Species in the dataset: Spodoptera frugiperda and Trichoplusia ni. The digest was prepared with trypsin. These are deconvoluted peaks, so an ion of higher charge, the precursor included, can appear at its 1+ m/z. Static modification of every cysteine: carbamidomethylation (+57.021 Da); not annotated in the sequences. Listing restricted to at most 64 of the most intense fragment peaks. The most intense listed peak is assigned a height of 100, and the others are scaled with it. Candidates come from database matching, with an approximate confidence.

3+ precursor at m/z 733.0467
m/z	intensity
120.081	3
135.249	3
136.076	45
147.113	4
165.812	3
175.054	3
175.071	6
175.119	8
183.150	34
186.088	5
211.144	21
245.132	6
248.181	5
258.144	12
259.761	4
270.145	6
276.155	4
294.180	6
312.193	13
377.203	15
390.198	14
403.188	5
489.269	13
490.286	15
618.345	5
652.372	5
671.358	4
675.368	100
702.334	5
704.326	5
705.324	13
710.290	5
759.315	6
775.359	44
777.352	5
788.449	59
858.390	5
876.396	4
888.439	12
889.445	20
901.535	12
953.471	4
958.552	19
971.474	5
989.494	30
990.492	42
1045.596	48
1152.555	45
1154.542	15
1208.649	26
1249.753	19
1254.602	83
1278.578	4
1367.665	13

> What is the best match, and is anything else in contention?
SSLDN[Deamidated]ATSVLYSGLIGQLTEK
Certainty: 0.90

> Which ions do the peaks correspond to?
147.11: y1 +K, 276.16: y2 +E, 377.20: y3 +T, 490.29: y4 +L, 618.35: y5 +Q, 675.37: y6 +G, 788.45: y7 +I, 901.54: y8 +L, 958.55: y9 +G, 1045.60: y10 +S, 1208.65: y11 +Y, 175.07: b2 +SS, 403.19: b4 +LD, 876.40: b9, 1152.56: b11 +LY, 258.14: y2-H2O, 652.37: y12-H2O^2+, 270.15: b3-H2O, 759.32: b8-H2O, 858.39: b9-H2O, 971.47: b10-H2O, 1278.58: b13-H2O, 186.09: int(GQ), 136.08: immonium Y